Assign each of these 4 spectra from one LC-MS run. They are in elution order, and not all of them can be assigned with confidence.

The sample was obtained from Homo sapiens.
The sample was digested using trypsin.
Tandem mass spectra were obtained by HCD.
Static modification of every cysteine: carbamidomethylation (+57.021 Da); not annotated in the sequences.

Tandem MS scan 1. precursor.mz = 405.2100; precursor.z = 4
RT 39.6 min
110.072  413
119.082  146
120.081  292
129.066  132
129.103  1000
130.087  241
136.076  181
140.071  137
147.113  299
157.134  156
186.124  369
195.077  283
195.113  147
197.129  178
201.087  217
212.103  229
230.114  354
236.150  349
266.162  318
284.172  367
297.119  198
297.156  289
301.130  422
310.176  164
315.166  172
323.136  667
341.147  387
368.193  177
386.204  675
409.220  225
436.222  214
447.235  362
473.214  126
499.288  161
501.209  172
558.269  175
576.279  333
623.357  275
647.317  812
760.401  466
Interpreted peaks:
- y1 +K, 147.113
- y2 +H, 284.172
- y3 +Y, 447.235
- y4 +E, 576.279
- y5 +A, 647.317
- y6 +L, 760.401
- y7^3 +Q(deam), 297.156
- b2 +GK, 186.124
- b3 +E, 315.166
- b4 +A, 386.204
- b5 +I, 499.288
- y1-H2O, 129.103
- y1-NH3, 130.087
- y2-H2O, 266.162
- y4-H2O, 558.269
- y7-H2O^2, 436.222
- b4-H2O, 368.193
- int(EA), 201.087
- int(YH), 301.130
- int(AEYH), 501.209
- immonium H, 110.072
- immonium Y, 136.076
Peptide: GKEAIETQ(deam)LAEYHK
Chance of being right: 0.75
Alternatives: GKEAIETQLAEYHK as its M+1 isotope (0.20)
The 1 Da shift has two readings: isotope or deamidation.

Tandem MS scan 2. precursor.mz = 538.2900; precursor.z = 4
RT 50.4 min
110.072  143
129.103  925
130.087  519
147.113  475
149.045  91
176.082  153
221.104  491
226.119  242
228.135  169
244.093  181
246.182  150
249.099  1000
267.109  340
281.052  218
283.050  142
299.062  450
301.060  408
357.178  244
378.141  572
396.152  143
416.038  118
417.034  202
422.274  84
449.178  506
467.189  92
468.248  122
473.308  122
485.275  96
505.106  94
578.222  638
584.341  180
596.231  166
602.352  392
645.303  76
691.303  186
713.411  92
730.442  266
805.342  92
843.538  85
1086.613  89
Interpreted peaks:
- y1 +K, 147.113
- y2 +V, 246.182
- y4 +NL, 473.308
- y5 +E, 602.352
- y6 +K, 730.442
- y7 +L, 843.538
- y9 +NE, 1086.613
- b2 +EH, 267.109
- b3 +E, 396.152
- b4 +A, 467.189
- b5 +E, 596.231
- y1-H2O, 129.103
- y1-NH3, 130.087
- y5-H2O, 584.341
- b2-H2O, 249.099
- b3-H2O, 378.141
- b4-H2O, 449.178
- b5-H2O, 578.222
- b6-H2O, 691.303
- b7-H2O, 805.342
- int(IN), 228.135
- int(NE), 244.093
- int(EIN), 357.178
- int(EINK), 485.275
- immonium H, 110.072
Peptide: EHEAEINKLNELKENLVK
Chance of being right: 0.99
Alternatives: none
Chemical formula: C93H156N26O32; Precursor mass error: -3.3 ppm; Cleavages seen: 11 of 17; Residues the ladder does not order: E1-H2, I6-L9, N10-E11, N15-L16

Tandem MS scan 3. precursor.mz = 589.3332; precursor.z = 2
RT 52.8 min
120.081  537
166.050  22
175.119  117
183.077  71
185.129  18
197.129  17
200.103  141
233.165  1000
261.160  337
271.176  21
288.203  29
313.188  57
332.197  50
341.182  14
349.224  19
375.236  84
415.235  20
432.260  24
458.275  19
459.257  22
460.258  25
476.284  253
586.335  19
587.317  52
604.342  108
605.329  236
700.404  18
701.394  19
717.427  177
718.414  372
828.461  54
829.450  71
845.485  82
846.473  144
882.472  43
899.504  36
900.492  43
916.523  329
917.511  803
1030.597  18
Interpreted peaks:
- y1 +R, 175.119
- y2 +I, 288.203
- y3 +S, 375.236
- y4 +T, 476.284
- y5 +Q(deam), 605.329
- y6 +L, 718.414
- y7 +Q, 846.473
- y8 +A, 917.511
- y8^2, 459.257
- y9 +I, 1030.597
- b2 +FI, 261.160
- b3 +A, 332.197
- b4 +Q, 460.258
- y2-NH3, 271.176
- y4-H2O, 458.275
- y5-H2O, 587.317
- y6-H2O, 700.404
- y6-NH3, 701.394
- y7-H2O, 828.461
- y7-NH3, 829.450
- y8-H2O, 899.504
- y8-NH3, 900.492
- a2, 233.165
- a4, 432.260
- int(IA), 185.129
- int(AQ), 200.103
- int(IAQ), 313.188
- immonium F, 120.081
Peptide: FIAQLQ(deam)TSIR
Chance of being right: 0.90
Alternatives: FIAQ(deam)LQTSIR (0.05)
Same sequence; the site is what is uncertain.
Chemical formula: C53H88N14O16; Precursor mass error: +1.3 ppm; Cleavages seen: 9 of 9; Residues the ladder does not order: none

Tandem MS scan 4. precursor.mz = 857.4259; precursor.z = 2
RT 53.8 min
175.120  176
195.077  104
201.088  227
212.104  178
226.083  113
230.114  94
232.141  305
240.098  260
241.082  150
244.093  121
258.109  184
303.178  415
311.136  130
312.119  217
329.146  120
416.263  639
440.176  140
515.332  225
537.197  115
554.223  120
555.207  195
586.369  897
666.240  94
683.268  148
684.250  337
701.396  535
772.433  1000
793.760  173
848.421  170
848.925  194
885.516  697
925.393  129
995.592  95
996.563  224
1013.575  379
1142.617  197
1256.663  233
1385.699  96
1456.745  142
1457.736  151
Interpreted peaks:
- y1 +R, 175.120
- y2 +G, 232.141
- y3 +A, 303.178
- y4 +L, 416.263
- y5 +V, 515.332
- y6 +A, 586.369
- y7 +D, 701.396
- y8 +A, 772.433
- y9 +L, 885.516
- y10 +Q, 1013.575
- y11 +Q(deam), 1142.617
- y12 +N, 1256.663
- y13 +E, 1385.699
- y14 +A, 1456.745
- b2 +QE, 258.109
- b3 +A, 329.146
- b2-H2O, 240.098
- b2-NH3, 241.082
- b3-H2O, 311.136
- b3-NH3, 312.119
- b4-H2O, 440.176
- b5-H2O, 554.223
- b5-NH3, 555.207
- b6-H2O, 683.268
- b6-NH3, 684.250
- b8-NH3, 925.393
- a2, 230.114
- p-H2O^2, 848.421
- int(EA), 201.088
- int(EN-H2O), 226.083
- int(EN), 244.093
- p-H2O^2 iso1, 848.925
Peptide: QEAENQ(deam)QLADAVLAGR
Chance of being right: 0.99
Alternatives: none
Chemical formula: C70H116N22O28; Precursor mass error: +2.5 ppm; Cleavages seen: 14 of 15; Residues the ladder does not order: Q1-E2